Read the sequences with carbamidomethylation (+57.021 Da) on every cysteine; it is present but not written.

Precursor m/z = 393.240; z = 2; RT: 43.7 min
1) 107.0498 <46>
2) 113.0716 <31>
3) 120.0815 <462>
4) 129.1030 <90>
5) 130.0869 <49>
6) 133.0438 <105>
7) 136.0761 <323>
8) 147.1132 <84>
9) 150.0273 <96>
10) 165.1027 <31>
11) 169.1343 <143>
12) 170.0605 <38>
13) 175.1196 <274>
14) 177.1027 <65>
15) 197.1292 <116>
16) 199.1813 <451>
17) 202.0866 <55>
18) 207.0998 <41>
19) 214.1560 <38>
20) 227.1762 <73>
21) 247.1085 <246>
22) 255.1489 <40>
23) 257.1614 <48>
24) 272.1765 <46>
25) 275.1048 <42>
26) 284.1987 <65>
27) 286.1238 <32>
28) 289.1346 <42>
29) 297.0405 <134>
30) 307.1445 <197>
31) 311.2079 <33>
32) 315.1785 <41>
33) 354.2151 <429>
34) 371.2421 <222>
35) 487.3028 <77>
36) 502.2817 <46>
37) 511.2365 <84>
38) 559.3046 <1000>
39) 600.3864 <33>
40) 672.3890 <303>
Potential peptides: {"LLGMPVR": "99%"}
PTMs: none
Theoretical neutral mass: 784.4629 Da
Share of listed intensity explained: 55%
Bond coverage: 5 of 6
Protein match: Phosphoglycerate kinase (pgk, A0AA87NM70)
Neutral mass: 784.465 Da
Peak labels: 175.1196 (y1), 371.2421 (y3), 502.2817 (y4), 559.3046 (y5), 672.3890 (y6), 227.1762 (b2), 284.1987 (b3), 257.1614 (y2-NH3), 354.2151 (y3-NH3), 199.1813 (a2), 169.1343 (internal-PV-CO), 197.1292 (internal-PV), 286.1238 (internal-GMP)

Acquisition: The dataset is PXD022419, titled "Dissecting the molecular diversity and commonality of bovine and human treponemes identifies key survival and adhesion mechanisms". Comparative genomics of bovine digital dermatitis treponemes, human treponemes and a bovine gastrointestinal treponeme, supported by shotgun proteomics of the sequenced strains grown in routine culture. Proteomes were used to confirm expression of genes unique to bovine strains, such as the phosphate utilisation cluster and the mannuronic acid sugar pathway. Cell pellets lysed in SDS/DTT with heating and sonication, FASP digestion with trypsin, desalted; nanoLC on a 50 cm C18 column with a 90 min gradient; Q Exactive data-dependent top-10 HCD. Sample conditions: organism: Treponema sp. T19; material: cell pellet. Proteolysis: trypsin. The instrument in this experiment was Q Exactive.